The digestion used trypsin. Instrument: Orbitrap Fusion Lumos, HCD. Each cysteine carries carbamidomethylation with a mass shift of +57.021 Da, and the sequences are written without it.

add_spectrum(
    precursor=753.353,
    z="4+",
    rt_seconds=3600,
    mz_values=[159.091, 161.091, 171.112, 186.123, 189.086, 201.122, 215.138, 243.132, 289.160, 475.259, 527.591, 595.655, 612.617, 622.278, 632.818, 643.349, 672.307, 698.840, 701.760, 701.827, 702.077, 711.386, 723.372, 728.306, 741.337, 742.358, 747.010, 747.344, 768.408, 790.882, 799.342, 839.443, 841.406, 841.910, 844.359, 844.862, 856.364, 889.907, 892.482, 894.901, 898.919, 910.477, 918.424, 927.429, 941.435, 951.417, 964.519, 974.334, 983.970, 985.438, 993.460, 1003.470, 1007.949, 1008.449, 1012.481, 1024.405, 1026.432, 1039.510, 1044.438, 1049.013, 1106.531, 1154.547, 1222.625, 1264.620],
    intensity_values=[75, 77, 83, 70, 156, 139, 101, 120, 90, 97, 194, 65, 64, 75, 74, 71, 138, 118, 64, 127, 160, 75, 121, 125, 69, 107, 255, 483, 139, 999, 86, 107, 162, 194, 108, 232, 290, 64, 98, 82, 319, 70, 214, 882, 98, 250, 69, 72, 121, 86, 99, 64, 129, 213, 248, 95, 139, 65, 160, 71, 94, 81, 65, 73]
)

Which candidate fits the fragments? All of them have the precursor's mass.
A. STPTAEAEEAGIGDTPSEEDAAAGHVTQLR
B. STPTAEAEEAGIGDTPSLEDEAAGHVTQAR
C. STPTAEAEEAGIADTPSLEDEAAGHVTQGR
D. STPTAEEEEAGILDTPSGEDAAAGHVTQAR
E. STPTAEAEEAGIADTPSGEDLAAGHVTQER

B, namely STPTAEAEEAGIGDTPSLEDEAAGHVTQAR.

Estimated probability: 99%
Fragment assignments: [(161.091, "a2"), (171.112, "int GI"), (189.086, "b2"), (201.122, "int SL"), (215.138, "int LE-CO"), (243.132, "int LE"), (475.259, "y4"), (527.591, "y15+++"), (698.840, "y13++"), (711.386, "y6"), (742.358, "y14++"), (768.408, "y7"), (790.882, "y15++"), (839.443, "y8"), (841.406, "y16++"), (841.910, "y16++ M+1"), (889.907, "y17-H2O++"), (898.919, "y17++"), (910.477, "y9"), (918.424, "y18-H2O++"), (927.429, "y18++"), (941.435, "y28+++"), (983.970, "y19++"), (1003.470, "y20-H2O++"), (1012.481, "y20++"), (1026.432, "b11-H2O"), (1044.438, "b11"), (1154.547, "y11")]